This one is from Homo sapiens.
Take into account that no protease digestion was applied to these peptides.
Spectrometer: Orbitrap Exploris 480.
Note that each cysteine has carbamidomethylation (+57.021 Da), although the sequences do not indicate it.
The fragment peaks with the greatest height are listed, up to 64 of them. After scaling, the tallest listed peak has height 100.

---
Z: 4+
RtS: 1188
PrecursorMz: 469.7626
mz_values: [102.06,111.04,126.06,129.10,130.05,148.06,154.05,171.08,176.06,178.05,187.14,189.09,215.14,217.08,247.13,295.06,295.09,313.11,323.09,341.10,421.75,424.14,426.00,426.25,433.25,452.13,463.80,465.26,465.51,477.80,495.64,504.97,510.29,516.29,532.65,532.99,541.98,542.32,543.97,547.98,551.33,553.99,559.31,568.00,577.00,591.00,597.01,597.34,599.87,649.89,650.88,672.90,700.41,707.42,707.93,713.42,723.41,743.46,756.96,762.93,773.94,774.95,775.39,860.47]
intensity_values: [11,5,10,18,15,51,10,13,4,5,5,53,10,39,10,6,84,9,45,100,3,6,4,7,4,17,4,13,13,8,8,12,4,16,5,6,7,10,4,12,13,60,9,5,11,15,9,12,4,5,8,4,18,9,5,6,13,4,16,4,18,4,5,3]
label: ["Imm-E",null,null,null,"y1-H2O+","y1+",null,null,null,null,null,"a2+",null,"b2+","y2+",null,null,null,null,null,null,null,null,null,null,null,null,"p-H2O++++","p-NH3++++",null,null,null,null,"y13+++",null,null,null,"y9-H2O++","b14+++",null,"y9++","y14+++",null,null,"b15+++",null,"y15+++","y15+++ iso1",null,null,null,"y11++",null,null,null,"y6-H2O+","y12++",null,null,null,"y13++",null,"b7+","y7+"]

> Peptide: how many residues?
16 residues long.

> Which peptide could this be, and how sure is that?
SEITTKDLKEKKEVVE - 0.99

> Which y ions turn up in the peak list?
y1, y2, y7, y9, y11, y12, y13, y14 and y15.

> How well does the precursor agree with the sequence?
Referenced to the computed m/z of 469.7623, the error is +0.6 ppm.